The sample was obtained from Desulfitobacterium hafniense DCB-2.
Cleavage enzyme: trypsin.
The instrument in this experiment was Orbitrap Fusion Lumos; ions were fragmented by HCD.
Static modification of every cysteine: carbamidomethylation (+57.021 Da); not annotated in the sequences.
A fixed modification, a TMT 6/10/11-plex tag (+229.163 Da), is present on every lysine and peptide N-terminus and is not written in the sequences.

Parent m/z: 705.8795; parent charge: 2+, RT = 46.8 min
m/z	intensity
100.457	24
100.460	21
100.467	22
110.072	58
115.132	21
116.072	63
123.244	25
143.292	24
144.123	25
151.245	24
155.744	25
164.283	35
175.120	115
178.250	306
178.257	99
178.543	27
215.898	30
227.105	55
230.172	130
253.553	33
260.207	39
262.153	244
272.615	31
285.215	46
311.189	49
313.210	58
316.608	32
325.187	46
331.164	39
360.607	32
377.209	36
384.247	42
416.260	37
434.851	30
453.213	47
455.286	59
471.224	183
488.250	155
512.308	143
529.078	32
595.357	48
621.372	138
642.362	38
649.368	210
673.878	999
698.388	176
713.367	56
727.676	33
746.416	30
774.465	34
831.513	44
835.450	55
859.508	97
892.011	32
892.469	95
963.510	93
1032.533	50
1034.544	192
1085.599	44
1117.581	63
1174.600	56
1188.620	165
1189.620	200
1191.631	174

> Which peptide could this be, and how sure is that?
1. M[Oxidation]AAGHPLPESR: very high

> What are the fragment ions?
175.120	y1
262.153	y2
488.250	y4
698.388	y6
835.450	y7
892.469	y8
963.510	y9
1034.544	y10
377.209	b1
713.367	b5
471.224	y4-NH3
384.247	b2-CH4SO
455.286	b3-CH4SO
512.308	b4-CH4SO
649.368	b5-CH4SO
746.416	b6-CH4SO
859.508	b7-CH4SO
1085.599	b9-CH4SO
673.878	precursor-CH4SO++
110.072	Imm-H
230.172	cleaved tag

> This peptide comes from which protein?
Glucose-6-phosphate isomerase (pgi, B8G1G1), residues 515 to 525.

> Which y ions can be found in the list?
y1, y2, y4, y6, y7, y8, y9 and y10.

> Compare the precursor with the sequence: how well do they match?
Error in ppm: +11.1 (calculated m/z 705.8717).